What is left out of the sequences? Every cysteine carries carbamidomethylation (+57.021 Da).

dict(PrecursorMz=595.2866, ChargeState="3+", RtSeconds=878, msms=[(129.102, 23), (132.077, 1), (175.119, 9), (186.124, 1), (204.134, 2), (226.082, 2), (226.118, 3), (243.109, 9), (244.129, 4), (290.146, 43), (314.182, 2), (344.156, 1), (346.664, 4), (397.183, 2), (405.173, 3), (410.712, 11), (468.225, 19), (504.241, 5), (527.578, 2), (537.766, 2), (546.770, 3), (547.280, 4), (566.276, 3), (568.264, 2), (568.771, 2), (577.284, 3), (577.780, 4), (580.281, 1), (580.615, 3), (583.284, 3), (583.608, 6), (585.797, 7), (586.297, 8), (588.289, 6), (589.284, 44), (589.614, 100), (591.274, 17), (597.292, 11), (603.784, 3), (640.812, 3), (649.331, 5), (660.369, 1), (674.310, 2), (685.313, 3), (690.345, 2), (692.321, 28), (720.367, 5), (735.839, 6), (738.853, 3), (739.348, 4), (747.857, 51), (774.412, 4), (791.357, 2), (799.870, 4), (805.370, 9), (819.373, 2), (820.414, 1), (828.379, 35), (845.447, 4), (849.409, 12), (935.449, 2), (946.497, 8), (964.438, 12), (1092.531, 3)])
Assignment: KGQTYAAEDKTSVDDR, almost certain, 99%
Calculated monoisotopic mass: 1782.8384 Da
Mass error: -0.3 ppm
Explained intensity: 82%
Bond coverage: 15 of 15
Measured neutral mass: 1782.838 Da
Order not shown by the fragments: none
Ion assignments: 175.119: y1+, 186.124: b2+, 244.129: internal DK, 290.146: y2+, 314.182: b3+, 346.664: y6++, 405.173: y3+, 410.712: y7++, 468.225: y8++, 504.241: y4+, 537.766: b10-H2O++, 546.770: b10++, 568.264: y10++, 568.771: y10++ M+1, 588.289: b11-H2O++, 589.284: precursor-H2O+++, 589.614: precursor-NH3+++, 591.274: y5+, 597.292: b11++, 603.784: y11++, 640.812: b12++, 649.331: b6+, 674.310: y6-H2O+, 685.313: y12++, 690.345: b13++, 692.321: y6+, 720.367: b7+, 735.839: y13++, 738.853: b14-H2O++, 739.348: b14-NH3++, 747.857: b14++, 791.357: y14-NH3++, 799.870: y14++, 805.370: b15++, 819.373: y15-H2O++, 820.414: y7+, 828.379: y15++, 849.409: b8+, 935.449: y8+, 964.438: b9+, 1092.531: b10+

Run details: Ions fragmented via HCD. Source: synthetic peptides.